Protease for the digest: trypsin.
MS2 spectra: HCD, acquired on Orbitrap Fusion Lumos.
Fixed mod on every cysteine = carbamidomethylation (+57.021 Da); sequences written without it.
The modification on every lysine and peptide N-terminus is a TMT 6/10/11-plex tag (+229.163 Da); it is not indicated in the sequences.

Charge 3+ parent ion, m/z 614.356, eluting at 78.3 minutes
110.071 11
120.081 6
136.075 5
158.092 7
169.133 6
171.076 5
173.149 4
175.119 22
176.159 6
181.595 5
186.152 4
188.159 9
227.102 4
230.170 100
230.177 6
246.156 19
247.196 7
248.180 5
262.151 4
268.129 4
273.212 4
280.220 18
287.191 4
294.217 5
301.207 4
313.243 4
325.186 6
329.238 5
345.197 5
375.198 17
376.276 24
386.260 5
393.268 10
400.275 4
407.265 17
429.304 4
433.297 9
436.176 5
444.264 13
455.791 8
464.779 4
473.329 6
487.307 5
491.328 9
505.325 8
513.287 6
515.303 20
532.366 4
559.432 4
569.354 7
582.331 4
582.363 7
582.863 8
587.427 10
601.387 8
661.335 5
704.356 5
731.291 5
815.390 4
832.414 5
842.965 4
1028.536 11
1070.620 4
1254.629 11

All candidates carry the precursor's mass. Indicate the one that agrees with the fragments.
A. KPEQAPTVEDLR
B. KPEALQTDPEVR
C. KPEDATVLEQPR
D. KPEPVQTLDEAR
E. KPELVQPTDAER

Option D.

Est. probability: 0.99
Fragment ions: {"tag ion": 230.170, "y1": 175.119, "y2": 246.156, "b3^2": 407.265, "y3": 375.198, "y9": 1028.536, "y11": 1254.629, "b1": 587.427, "b5^2": 505.325, "b4^2": 455.791, "b6^2": 569.354, "y1-17": 158.092, "internal-PVQ": 325.186, "y7": 832.414, "b1^2": 294.217, "y6": 704.356, "y7-17": 815.390, "a1": 559.432}